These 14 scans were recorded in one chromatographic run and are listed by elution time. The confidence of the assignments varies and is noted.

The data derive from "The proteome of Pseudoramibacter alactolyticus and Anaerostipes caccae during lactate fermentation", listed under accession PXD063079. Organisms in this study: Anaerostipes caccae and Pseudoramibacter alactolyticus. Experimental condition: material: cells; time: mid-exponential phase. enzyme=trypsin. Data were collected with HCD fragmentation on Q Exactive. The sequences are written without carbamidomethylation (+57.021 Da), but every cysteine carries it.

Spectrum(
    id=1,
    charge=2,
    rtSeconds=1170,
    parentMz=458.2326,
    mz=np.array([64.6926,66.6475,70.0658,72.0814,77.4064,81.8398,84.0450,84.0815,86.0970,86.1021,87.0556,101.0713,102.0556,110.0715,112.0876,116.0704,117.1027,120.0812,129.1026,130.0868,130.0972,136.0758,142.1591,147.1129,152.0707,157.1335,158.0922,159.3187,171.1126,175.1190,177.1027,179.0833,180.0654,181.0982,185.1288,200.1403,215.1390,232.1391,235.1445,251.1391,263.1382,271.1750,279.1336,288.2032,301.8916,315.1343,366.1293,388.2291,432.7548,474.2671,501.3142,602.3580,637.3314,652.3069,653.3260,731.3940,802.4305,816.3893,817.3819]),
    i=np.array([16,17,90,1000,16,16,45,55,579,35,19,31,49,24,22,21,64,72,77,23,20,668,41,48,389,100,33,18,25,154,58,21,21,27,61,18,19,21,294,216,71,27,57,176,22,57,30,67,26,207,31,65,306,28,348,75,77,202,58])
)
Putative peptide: unidentified
Precursor neutral mass: 914.451 Da

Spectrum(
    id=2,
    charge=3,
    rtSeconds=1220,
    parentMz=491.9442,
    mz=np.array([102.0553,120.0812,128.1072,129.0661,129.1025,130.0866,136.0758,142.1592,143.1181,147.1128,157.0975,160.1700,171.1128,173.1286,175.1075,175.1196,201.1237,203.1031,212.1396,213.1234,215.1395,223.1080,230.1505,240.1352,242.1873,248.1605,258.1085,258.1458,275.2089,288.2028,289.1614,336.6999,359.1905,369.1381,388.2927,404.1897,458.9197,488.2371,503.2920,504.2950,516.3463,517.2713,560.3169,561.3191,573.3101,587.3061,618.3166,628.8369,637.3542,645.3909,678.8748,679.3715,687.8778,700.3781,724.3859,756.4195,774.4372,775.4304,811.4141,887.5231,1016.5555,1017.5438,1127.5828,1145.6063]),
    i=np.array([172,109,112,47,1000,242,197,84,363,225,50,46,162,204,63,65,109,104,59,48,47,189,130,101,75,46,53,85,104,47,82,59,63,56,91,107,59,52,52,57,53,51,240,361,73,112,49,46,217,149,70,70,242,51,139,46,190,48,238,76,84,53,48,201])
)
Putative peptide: VTKEEIEEQLKK
Conf.: confident, 99%
Theoretical neutral mass: 1472.8086 Da; Precursor error: +1.5 ppm; Cleavages seen: 11 of 11; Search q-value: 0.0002; From protein: Trigger factor (tig, B0MBM3); Precursor neutral mass: 1472.811 Da; Order not fixed by the main ion series: none
Matched peaks:
  129.10 y1-H2O
  130.09 y1-NH3
  687.88 y11++
  811.41 b7-H2O
  147.11 y1
  637.35 y10++
  173.13 a2
  1145.61 y9
  774.44 y6
  102.06 imm(E)
  645.39 y5
  587.31 b5
  201.12 b2
  275.21 y2
  388.29 y3
  1016.56 y8
  887.52 y7
  573.31 y9++
  679.37 y11-NH3++
  678.87 y11-H2O++
  359.19 internal-TKE
  458.92 y11+++
  516.35 y4
  488.24 internal-TKEE
  700.38 b6
  1127.58 y9-H2O
  628.84 y10-NH3++
  756.42 y6-H2O

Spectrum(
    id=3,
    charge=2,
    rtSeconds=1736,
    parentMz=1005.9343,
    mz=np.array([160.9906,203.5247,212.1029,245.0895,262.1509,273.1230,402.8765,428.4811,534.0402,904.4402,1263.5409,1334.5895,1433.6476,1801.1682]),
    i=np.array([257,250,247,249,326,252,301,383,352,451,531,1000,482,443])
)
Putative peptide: GMGTACVAGCGDIQLDEEK
Conf.: tentative, 60%
Precursor neutral mass: 2009.854 Da
Matched peaks:
  1334.59 y12
  1263.54 y11
  1433.65 y13

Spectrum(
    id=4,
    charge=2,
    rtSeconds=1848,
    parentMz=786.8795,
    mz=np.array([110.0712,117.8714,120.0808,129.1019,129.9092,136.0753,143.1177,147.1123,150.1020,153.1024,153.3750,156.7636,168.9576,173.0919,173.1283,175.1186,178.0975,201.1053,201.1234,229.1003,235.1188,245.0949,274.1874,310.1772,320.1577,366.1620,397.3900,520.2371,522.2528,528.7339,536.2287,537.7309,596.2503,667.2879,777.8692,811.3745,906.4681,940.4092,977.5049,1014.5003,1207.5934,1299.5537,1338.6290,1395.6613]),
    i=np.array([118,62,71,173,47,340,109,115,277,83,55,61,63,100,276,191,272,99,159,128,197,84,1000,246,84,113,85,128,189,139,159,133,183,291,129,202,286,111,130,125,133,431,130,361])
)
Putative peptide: not identified
Precursor neutral mass: 1571.744 Da

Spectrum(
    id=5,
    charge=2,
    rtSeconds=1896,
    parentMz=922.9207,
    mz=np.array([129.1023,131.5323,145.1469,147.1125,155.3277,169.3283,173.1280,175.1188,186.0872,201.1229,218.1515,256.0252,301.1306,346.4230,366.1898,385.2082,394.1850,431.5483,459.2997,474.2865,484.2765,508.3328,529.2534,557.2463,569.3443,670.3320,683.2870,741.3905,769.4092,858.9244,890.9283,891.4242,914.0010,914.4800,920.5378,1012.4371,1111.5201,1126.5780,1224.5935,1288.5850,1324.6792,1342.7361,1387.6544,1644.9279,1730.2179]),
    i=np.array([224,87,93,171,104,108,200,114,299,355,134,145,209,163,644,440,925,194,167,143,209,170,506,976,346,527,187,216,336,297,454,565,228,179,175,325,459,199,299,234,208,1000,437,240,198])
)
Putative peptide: ANAHYIVTEYGM(+15.99)ANM(+15.99)K
Conf.: fairly confident, 90%
Theoretical neutral mass: 1843.8233 Da; Precursor error: +1.9 ppm; Cleavages seen: 7 of 15; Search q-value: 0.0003; From protein: Butyryl-CoA:acetate CoA-transferase (ANACAC_01149, B0MC58); Precursor neutral mass: 1843.827 Da; Order not fixed by the main ion series: A1-N2, A3-H4, T8-Y10, G11-M15
Matched peaks:
  557.25 b5
  394.19 b4
  366.19 a4
  670.33 b6
  529.25 a5
  1387.65 y12-CH4SO
  769.41 b7
  1012.44 y9-CH4SO
  186.09 b2
  1224.59 y11-CH4SO
  1288.59 y11
  129.10 y1-H2O
  683.29 y6
  147.11 y1

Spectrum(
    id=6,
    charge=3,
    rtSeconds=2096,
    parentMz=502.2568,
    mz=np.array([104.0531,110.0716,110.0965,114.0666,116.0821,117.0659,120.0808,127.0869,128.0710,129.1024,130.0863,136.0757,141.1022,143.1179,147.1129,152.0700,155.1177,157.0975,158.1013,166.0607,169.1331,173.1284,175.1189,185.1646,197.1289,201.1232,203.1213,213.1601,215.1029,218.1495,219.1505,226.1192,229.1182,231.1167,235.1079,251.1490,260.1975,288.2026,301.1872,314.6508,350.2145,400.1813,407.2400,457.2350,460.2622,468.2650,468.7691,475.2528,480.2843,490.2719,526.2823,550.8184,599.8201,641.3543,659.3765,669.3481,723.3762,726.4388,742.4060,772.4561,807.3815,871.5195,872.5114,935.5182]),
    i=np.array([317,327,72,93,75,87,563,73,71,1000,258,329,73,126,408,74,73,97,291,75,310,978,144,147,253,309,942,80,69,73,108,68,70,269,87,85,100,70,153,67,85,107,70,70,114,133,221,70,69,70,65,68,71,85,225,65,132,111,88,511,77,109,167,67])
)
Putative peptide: unidentified
Precursor neutral mass: 1503.749 Da

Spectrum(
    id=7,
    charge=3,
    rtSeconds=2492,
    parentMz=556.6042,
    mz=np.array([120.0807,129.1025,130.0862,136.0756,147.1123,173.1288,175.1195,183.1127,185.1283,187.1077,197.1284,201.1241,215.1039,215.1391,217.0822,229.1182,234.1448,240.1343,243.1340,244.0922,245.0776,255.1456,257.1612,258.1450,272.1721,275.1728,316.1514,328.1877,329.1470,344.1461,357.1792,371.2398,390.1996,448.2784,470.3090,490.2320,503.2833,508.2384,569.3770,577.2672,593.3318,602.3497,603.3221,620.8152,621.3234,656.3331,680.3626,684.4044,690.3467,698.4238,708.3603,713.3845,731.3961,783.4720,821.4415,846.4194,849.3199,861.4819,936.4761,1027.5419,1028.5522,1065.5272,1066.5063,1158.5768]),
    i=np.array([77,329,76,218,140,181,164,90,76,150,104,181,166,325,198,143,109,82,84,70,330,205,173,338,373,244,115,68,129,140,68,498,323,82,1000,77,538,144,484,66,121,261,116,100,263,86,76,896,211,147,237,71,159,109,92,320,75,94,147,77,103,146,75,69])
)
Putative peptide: GSTTYMDEVDVVVPR
Conf.: confident, 99%
Theoretical neutral mass: 1666.7872 Da; Precursor error: +2.1 ppm; Cleavages seen: 9 of 14; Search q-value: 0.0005; From protein: Glycolate oxidase, subunit GlcD (ANACAC_01353, B0MCR1); Precursor neutral mass: 1666.791 Da; Order not fixed by the main ion series: G1-Y5, D7-E8
Matched peaks:
  470.31 y4
  684.40 y6
  371.24 y3
  569.38 y5
  272.17 y2
  136.08 imm(Y)
  255.15 y2-NH3
  175.12 y1
  344.15 internal-DEV
  329.15 b4-H2O
  783.47 y7
  1027.54 y9
  1158.58 y10
Probably mixed in: KYDTISLDEVLDQK (3+), giving y1 147.11, y2 275.17, y3 390.20, y4 503.28, b4 508.24, y5 602.35, b5 621.32, b6 708.36, y6 731.40, b7 821.44, y7 846.42

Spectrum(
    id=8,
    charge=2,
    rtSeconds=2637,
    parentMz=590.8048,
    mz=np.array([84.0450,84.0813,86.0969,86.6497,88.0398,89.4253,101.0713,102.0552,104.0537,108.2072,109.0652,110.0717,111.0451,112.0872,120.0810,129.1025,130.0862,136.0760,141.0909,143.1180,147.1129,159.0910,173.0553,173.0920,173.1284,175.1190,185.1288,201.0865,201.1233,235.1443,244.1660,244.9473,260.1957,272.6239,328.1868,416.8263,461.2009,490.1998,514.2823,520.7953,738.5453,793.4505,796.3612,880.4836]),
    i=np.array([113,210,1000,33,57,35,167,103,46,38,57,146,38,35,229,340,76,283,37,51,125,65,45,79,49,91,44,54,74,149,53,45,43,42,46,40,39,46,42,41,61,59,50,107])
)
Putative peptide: DGQSSFLWIK
Conf.: leaning, 80%
Precursor neutral mass: 1179.595 Da
Matched peaks:
  86.10 imm(L/I)
  129.10 y1-H2O
  120.08 imm(F)
  84.08 imm(K-NH3)
  101.07 imm(Q)
  147.11 y1
  84.05 imm(Q-NH3)
  880.48 y7
  130.09 y1-NH3
  159.09 imm(W)
  793.45 y6
  88.04 a1
  173.06 b2
  260.20 y2

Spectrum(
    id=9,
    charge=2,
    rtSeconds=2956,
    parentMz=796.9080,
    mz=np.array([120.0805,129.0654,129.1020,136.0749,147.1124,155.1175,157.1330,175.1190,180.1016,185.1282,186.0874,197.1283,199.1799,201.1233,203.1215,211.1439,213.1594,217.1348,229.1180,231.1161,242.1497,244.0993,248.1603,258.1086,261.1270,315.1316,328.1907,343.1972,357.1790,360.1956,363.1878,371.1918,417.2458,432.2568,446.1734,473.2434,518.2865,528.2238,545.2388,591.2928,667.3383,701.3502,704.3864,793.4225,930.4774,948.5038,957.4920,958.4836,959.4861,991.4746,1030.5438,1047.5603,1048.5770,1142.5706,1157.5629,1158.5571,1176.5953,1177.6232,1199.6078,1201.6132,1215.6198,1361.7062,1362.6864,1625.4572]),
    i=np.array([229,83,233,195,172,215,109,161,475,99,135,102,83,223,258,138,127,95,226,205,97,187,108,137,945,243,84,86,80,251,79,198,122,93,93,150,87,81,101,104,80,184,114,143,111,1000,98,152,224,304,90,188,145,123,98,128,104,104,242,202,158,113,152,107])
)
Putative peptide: no peptide assigned
Precursor neutral mass: 1591.801 Da

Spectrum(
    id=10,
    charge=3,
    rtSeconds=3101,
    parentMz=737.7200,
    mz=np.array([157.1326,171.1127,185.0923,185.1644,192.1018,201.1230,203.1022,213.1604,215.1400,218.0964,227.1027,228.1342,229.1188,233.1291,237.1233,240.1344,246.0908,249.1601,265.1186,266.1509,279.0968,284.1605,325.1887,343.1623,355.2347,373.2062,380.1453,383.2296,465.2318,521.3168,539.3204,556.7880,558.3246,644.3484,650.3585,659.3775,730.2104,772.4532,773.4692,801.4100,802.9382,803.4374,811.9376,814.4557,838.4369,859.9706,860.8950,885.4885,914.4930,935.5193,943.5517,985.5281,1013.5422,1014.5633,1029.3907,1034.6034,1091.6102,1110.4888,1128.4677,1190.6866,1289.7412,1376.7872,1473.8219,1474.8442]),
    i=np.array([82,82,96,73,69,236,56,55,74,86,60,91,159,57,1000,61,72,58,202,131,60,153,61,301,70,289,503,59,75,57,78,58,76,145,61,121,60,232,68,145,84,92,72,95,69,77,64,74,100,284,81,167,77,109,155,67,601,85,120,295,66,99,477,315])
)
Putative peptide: TYDINMPSVVGVYLTGKPEK
Conf.: confident, 99%
Theoretical neutral mass: 2210.1293 Da; Precursor error: +4.0 ppm; Cleavages seen: 15 of 19; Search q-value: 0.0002; From protein: Aconitase domain protein (ANACAC_01202, B0MCB1); Precursor neutral mass: 2210.138 Da; Order not fixed by the main ion series: T1-Y2, G16-K17, P18-K20
Matched peaks:
  237.12 a2
  1091.61 y10
  380.15 b3
  1473.82 y14
  343.16 internal-DIN
  1190.69 y11
  373.21 y3
  935.52 y8
  201.12 internal-DI-CO
  772.45 y7
  265.12 b2
  229.12 internal-DI
  284.16 internal-PSV
  266.15 internal-PSV-H2O
  659.38 y6
  1376.79 y13
  185.09 internal-PS
  803.44 y15++ 13C
  228.13 internal-IN
  218.10 internal-NM-CO
  802.94 y15++
  539.32 internal-PSVVGV
  859.97 y16++
  558.32 y5
  215.14 internal-LT
  246.09 internal-NM
  355.23 internal-VVGV
  1034.60 y9
  1289.74 y12
  279.10 internal-YD
  227.10 internal-PE
  383.23 internal-PSVV
Probably mixed in: QM(+15.99)FGAEGYEVVAINDLTNPK (3+), giving y7 801.41, y8 914.49, y9 985.53, b10 1128.47

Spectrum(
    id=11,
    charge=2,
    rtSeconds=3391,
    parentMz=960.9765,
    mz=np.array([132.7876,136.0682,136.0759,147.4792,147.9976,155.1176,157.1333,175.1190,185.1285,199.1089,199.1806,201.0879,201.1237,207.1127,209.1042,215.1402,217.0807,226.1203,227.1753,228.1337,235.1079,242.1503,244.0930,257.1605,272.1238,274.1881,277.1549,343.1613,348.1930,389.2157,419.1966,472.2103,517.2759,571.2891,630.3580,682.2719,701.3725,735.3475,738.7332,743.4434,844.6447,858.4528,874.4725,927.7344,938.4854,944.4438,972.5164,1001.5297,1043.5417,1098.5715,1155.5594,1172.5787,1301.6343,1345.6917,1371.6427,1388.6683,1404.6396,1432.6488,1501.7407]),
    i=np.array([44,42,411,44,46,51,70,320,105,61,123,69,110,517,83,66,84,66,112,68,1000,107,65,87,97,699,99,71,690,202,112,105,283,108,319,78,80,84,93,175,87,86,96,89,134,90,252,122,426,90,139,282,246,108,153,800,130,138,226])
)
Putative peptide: none found
Precursor neutral mass: 1919.938 Da

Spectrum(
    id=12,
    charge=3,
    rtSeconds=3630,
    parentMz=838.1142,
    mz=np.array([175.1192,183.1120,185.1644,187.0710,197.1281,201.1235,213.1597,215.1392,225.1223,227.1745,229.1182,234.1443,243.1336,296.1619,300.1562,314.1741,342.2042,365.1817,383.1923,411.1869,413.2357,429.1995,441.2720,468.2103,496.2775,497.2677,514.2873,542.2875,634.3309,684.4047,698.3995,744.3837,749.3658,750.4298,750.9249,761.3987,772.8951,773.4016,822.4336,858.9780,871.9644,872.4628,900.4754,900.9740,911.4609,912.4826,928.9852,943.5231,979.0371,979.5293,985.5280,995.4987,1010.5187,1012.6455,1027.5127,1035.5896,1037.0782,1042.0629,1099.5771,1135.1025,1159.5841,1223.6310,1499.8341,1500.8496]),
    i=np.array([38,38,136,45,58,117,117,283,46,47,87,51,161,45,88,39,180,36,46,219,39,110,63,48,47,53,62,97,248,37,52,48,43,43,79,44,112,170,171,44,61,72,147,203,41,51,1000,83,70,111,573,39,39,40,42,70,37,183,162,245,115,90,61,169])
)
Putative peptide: none found
Precursor neutral mass: 2511.321 Da

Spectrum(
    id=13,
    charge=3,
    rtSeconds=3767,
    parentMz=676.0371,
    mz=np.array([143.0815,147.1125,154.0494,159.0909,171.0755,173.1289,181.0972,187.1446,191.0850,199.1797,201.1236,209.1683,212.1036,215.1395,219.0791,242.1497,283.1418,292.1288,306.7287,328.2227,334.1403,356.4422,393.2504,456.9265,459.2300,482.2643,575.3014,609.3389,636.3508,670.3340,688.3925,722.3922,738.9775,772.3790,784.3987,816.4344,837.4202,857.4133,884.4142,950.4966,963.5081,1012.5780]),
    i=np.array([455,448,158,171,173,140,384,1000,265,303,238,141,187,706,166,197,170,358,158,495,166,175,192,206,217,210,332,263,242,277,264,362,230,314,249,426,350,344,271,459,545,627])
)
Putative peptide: KSYPFVDLIFGTHNIFK
Conf.: leaning, 65%
Precursor neutral mass: 2025.089 Da
Matched peaks:
  963.51 y8
  950.50 b8
  147.11 y1
  816.43 y7
  181.10 b3-H2O++
  722.39 b6
  837.42 b7
  459.23 b4-NH3
  482.26 y8++

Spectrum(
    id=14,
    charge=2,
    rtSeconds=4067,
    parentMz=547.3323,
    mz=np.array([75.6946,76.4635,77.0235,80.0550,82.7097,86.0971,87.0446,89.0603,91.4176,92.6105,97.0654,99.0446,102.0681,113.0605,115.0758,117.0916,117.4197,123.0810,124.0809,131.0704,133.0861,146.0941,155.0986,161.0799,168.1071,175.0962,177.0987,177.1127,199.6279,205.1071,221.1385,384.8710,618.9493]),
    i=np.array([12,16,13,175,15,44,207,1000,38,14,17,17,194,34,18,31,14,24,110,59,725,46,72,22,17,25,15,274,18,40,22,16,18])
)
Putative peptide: no reliable match
Precursor neutral mass: 1092.650 Da